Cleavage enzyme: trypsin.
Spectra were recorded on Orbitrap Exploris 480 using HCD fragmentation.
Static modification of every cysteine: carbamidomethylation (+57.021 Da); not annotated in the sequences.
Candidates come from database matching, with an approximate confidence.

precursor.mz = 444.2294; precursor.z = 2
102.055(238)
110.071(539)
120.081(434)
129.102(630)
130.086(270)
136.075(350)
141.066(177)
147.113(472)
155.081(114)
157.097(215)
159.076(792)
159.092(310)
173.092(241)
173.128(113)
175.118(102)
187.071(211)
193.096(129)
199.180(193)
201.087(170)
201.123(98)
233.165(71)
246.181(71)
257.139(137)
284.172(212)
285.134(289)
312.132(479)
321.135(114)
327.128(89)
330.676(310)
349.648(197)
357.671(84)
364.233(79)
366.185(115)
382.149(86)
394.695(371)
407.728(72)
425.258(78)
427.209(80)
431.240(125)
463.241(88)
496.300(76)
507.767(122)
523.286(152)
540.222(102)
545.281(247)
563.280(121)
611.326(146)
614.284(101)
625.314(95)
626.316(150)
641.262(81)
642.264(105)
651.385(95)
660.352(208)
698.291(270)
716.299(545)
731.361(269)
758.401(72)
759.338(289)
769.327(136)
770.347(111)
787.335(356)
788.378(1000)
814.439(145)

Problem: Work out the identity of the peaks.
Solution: 147.113 y1 +K; 284.172 y2 +H; 431.240 y3 +F; 545.281 y4 +N; 731.361 y5 +W; 366.185 y5^2+; 788.378 y6 +G; 394.695 y6^2+; 157.097 b2 +VG; 130.086 y1-NH3; 357.671 y5-NH3^2+; 129.102 a2; 110.071 imm. H; 120.081 imm. F; 159.092 imm. W

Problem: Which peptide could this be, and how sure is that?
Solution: VGWNFHK [99%]

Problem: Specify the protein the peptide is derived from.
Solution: Glutathione peroxidase (HMPREF2531_02264, A0A139LGQ0, Bacteroides intestinalis), residues 161 to 167 (other genes whose proteins hold it: 3).

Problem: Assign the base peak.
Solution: m/z 788.378 represents y6, namely the last 6 residues (GWNFHK), charge 1+.

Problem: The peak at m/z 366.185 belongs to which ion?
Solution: m/z 366.185 = y5^2+; the last 5 residues (WNFHK), charge 2+.

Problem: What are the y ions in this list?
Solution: y1, y2, y3, y4, y5 and y6.